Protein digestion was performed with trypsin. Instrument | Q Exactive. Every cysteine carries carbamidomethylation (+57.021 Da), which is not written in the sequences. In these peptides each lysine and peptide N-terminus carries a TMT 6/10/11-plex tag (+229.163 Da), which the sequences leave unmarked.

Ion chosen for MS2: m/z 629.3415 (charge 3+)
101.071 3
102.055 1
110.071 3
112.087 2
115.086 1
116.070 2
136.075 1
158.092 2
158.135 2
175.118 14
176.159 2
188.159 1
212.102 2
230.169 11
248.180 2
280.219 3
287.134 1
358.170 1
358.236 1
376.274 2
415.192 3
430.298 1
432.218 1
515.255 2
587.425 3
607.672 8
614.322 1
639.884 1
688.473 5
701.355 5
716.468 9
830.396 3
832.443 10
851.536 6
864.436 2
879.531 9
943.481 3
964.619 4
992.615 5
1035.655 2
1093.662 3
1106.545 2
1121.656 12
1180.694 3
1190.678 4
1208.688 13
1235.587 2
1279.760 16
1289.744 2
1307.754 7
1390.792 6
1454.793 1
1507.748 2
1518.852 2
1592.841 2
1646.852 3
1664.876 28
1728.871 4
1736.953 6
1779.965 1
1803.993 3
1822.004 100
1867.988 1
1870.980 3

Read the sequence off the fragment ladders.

The precursor ion at m/z 629.3415 carries charge 3+, so its neutral mass is 1885.003 Da.

b series, N-terminal end first, starting from the mass of a proton (1.007):
b1 587.425: +586.418 = K(+229.16) with the terminal +229.16
b2 716.468: +129.043 = E
b3 879.531: +163.063 = Y
b4 992.615: +113.084 = L/I
b5 1121.656: +129.041 = E
b6 1208.688: +87.032 = S
b7 1307.754: +99.066 = V
b8 1454.793: +147.039 = M(+15.99)
Subtract the last b ion from the whole peptide (MH+, less water): 413.21 = a stretch that the mass alone does not identify

From these steps alone: KEYLESVM[Oxidation][gap 413.21]. Each L may be isoleucine.

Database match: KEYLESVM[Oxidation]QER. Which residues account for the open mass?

413.21 Da is QER, whose residues add up to 413.202.
The peptide's calculated mass is 1885.002 Da.

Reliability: secure
Marked peaks: 1279.760 is a(7), 175.118 is y(1), 1208.688 is b(6), 1121.656 is b(5), 230.169 is tag ion, 716.468 is b(2), 879.531 is b(3), 1307.754 is b(7), 851.536 is a(3), 1390.792 is b(8)-64, 992.615 is b(4), 701.355 is y(6)-64, 688.473 is a(2), 964.619 is a(4), 1190.678 is b(6)-18, 415.192 is y(3)-17, 587.425 is b(1), 830.396 is y(7)-64, 943.481 is y(8)-64, 1180.694 is a(6), 1093.662 is a(5), 101.071 is imm Q, 158.092 is y(1)-17, 1106.545 is y(9)-64, 1289.744 is b(7)-18, 112.087 is imm R-17, 515.255 is y(4)-64, 1518.852 is b(9)-64, 1235.587 is y(10)-64, 102.055 is imm E, 136.075 is imm Y, 432.218 is y(3), 287.134 is y(2)-17, 1454.793 is b(8), 614.322 is y(5)-64